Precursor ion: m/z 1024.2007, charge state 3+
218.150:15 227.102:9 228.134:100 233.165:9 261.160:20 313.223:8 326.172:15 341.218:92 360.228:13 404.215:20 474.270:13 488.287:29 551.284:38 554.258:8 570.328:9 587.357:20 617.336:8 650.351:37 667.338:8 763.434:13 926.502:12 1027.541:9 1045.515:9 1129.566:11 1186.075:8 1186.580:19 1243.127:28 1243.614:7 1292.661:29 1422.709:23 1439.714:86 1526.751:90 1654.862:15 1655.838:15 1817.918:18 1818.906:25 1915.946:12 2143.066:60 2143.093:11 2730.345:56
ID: NILFVINNPEVYKSPNSNTYIVFGEAK 99%
Molecular formula: C142H216N34O42; Backbone bonds with an ion: 17 of 26; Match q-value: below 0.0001; Taxon: Sordaria macrospora; Measured neutral mass: 3069.580 Da; Residues whose order the peaks leave open: N1-I2, P9-V11, P15-N18, G24-E25, A26-K27
Fragment matches:
mz,ion
218.15,y2
404.22,y4
551.28,y5
650.35,y6
763.43,y7
926.50,y8
1027.54,y9
1439.71,y13
1526.75,y14
1654.86,y15
1817.92,y16
2143.07,y19
1186.08,y21^2
2730.35,y24
228.13,b2
341.22,b3
488.29,b4
587.36,b5
1422.71,y13-NH3
570.33,b5-NH3
313.22,a3
227.10,internal-PE
233.17,internal-LF-CO
261.16,internal-LF
326.17,internal-PEV
360.23,internal-LFV
474.27,internal-FVIN
1186.58,y21^2 13C
1818.91,y16 13C

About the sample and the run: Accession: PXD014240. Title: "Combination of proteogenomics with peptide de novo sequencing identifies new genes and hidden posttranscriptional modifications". organism=Sordaria macrospora. Sample details: strain: R19027 (wild type); genotype: wild type; genome: PRJNA391581; material: mycelium; time: 7 days; medium: BMM liquid medium; method: trypsin digestion, pH 8. The proteins underwent trypsin digestion.